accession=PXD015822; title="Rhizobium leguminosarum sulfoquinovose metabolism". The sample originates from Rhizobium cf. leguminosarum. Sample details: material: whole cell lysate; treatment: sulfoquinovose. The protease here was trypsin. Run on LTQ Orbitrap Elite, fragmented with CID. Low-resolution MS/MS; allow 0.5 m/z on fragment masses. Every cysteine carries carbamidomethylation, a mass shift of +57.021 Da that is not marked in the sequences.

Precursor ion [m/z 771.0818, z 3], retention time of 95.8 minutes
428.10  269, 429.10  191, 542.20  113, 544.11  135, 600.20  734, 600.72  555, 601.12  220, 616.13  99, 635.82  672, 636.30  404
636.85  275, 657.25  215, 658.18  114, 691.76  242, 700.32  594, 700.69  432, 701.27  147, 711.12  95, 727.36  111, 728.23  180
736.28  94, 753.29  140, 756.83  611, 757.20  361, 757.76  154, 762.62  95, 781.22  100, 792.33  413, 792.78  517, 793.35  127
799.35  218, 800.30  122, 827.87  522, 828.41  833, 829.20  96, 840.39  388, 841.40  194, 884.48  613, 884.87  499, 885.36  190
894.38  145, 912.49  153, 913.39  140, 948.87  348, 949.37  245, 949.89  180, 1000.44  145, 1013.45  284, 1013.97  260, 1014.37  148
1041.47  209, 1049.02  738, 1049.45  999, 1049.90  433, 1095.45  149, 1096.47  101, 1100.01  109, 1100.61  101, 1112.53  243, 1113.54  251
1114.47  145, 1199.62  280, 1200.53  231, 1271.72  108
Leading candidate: LTAEEIAALEAPYVPHAIAGFK [99%]
Molecular formula: C108H167N25O31; Theoretical neutral mass: 2310.2260 Da; Bond coverage: 12 of 21; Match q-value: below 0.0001; Measured neutral mass: 2310.224 Da
Assigned peaks:
b(5)+ 544.11
y(11)++ 600.20
y(12)++ 635.82
b(6)+ 657.25
b(6)+ 13C 658.18
y(13)++ 700.32
b(14)++ 736.28
y(14)++ 756.83
y(15)++ 792.78
b(8)+ 799.35
b(8)+ 13C 800.30
y(16)++ 828.41
y(8)+ 840.39
y(8)+ 13C 841.40
y(17)++ 884.48
b(9)+ 912.49
y(18)++ 948.87
y(19)++ 1013.97
b(10)+ 1041.47
y(20)++ 1049.45
y(21)++ 1100.01
b(11)+ 1112.53
y(11)+ 1199.62
y(11)+ 13C 1200.53